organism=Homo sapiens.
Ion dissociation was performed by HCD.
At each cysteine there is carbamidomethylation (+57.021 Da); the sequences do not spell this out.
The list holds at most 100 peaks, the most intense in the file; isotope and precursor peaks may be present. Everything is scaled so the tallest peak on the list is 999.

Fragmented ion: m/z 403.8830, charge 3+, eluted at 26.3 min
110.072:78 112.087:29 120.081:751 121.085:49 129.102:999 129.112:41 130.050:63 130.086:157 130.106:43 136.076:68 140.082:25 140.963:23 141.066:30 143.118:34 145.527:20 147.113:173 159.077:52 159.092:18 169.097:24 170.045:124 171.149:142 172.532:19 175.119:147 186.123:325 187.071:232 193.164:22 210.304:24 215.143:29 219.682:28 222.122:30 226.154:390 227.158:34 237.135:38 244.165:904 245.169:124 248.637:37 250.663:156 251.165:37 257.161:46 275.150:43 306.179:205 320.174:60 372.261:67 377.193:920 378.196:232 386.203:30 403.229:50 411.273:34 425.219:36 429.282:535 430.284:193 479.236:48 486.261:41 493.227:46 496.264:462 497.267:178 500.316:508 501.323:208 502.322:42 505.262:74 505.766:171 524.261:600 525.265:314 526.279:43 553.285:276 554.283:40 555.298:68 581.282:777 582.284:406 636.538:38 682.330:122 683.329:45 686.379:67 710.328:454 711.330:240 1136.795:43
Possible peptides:
- RYGFGEAGKPK | confident
Mods: none | Calculated mass: 1208.6302 Da | Error: -2.5 ppm | Explained intensity: 87% | Protein match: Peptidyl-prolyl cis-trans isomerase FKBP5 (FKBP5, Q13451) | Precursor neutral mass: 1208.627 Da
Ions assigned: 112.09 R-17 immonium, 120.08 F immonium, 121.09 F immonium M+1, 129.10 y1-18, 129.11 a1, 130.09 y1-17, 136.08 Y immonium, 147.11 y1, 159.08 int(GE-28), 186.12 int(GK), 187.07 int(GE), 215.14 y4^2, 226.15 y2-18, 227.16 y2-18 M+1, 244.17 y2, 245.17 y2 M+1, 250.66 y5^2, 251.17 y5^2 M+1, 257.16 int(AGK), 306.18 y6-18^2, 320.17 b2, 372.26 y3, 377.19 b3, 378.20 b3 M+1, 386.20 int(EAGK), 411.27 y4-18, 429.28 y4, 430.28 y4 M+1, 496.26 a4, 497.27 a4 M+1, 500.32 y5, 501.32 y5 M+1, 502.32 y5 M+2, 524.26 b4, 525.27 b4 M+1, 553.29 a5, 581.28 b5, 582.28 b5 M+1, 682.33 a6, 683.33 a6 M+1, 686.38 y7, 710.33 b6, 711.33 b6 M+1